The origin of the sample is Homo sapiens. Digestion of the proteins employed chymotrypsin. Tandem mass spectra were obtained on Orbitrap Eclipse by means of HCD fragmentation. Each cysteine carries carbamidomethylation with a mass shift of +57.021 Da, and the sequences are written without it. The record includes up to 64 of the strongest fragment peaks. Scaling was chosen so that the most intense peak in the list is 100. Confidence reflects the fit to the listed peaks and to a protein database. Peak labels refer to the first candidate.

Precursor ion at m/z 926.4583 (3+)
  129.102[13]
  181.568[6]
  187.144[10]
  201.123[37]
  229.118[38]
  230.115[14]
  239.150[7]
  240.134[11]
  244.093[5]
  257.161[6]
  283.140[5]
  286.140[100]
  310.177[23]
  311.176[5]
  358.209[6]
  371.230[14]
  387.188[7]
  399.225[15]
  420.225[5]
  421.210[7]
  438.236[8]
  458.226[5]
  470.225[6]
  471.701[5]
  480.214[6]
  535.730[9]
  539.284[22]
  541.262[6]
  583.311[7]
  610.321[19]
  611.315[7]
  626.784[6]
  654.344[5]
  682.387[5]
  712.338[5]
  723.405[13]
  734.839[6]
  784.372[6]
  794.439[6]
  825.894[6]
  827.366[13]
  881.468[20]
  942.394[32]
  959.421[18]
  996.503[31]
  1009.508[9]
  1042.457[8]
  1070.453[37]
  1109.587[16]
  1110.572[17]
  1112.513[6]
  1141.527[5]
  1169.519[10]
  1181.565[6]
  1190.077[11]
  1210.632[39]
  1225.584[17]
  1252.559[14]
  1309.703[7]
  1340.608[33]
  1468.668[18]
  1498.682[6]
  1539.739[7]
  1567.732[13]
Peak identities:
310.177 y2
438.236 y3
539.284 y4
723.405 y6
794.439 y7
881.468 y8
996.503 y9
1109.587 y10
1210.632 y11
1309.703 y12
1190.077 y21^2+
229.118 b2
286.140 b3
399.225 b4
610.321 b6
1009.508 b9
1225.584 b11
1340.608 b12
1468.668 b13
734.839 b13^2+
1567.732 b14
784.372 b14^2+
420.225 y3-H2O
421.210 y3-NH3
1181.565 y21-NH3^2+
825.894 b15-H2O^2+
201.123 a2
371.230 a4
1539.739 a14
230.115 int QT
244.093 int DQ
257.161 int QK
358.209 int TQK
387.188 int IDSA
712.338 int PNRDQT
Top candidate: DLGLPNRDQTDDQVTIDSALATQKY
Confidence: 0.99
Monoisotopic mass: 2776.3515 Da; Share of listed intensity explained: 67%; Bond coverage: 17 of 24; Residues the ladder does not order: D1-L2, P5-N6, R7-Q9, T10-D11, L20-A21, K24-Y25